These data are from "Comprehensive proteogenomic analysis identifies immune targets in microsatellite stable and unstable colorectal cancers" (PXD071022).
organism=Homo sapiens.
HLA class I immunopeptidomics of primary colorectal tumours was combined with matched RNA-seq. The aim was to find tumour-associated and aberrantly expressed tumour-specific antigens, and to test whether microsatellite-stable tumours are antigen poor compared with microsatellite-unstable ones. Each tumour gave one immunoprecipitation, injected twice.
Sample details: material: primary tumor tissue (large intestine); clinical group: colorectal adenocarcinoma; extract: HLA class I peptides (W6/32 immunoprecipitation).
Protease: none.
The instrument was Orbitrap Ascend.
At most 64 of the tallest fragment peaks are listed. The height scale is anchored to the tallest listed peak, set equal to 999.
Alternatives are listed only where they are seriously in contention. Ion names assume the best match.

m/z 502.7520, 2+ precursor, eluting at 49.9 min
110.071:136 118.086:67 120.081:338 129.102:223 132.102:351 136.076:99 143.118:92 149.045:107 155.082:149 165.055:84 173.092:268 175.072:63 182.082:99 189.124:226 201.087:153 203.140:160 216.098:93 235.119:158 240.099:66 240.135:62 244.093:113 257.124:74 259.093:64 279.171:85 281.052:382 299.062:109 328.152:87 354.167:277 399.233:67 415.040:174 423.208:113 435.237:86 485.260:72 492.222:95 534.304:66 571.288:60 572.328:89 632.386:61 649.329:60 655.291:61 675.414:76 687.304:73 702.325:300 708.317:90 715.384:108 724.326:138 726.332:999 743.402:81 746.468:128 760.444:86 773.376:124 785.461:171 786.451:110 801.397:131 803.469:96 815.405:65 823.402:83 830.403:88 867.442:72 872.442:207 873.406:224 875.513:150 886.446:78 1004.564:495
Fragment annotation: y1 +L = 132.102, y2 +F = 279.171, y8 = 867.442, b2 +HP = 235.119, b6 = 655.291, b6²⁺ = 328.152, b7 +A = 726.332, b8 +F = 873.406, b3-H2O = 354.167, b7-H2O = 708.317, immonium H = 110.071, immonium F = 120.081
Proposed peptide: HPHPGEAFL
Confidence: secure, 98%
PTMs: none
Monoisotopic mass: 1003.4876 Da
Precursor mass error: +1.9 ppm
Intensity explained: 31%
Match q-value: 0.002
Measured neutral mass: 1003.489 Da
Order not shown by the fragments: H3-E6